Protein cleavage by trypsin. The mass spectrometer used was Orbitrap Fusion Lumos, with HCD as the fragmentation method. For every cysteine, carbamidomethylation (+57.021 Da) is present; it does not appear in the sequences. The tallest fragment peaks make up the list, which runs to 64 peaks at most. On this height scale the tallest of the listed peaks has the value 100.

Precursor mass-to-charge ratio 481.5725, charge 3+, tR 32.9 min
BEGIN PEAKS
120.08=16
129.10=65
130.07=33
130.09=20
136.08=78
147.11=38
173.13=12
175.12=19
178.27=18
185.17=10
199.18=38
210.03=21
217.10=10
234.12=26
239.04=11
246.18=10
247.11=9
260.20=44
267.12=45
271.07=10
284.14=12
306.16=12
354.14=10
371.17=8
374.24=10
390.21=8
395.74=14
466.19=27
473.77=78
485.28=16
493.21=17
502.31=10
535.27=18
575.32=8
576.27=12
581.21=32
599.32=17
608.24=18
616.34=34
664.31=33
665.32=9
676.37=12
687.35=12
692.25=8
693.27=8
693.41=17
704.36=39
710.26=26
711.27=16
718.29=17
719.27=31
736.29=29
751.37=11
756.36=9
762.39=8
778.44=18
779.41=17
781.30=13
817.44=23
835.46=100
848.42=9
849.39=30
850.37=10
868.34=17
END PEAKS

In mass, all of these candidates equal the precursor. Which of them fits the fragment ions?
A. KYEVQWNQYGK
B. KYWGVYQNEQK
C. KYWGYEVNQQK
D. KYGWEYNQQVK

Pick D, KYGWEYNQQVK. Count the b and y ions that match: 2 for A, 3 for B, 4 for C and 10 for D.

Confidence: 0.99
What each peak is:
y1+ 147.11
y2+ 246.18
y3+ 374.24
y4+ 502.31
y5+ 616.34
y6+ 779.41
y6++ 390.21
y9++ 576.27
b4+ 535.27
b5+ 664.31
y1-H2O+ 129.10
y1-NH3+ 130.09
y4-NH3+ 485.28
y5-NH3+ 599.32
y6-NH3+ 762.39
Imm-Y 136.08
Probable co-eluting peptide: KGEIFELK (2+), giving y2+ 260.20, b5+ 575.32, b6+ 704.36, y6+ 778.44, y7+ 835.46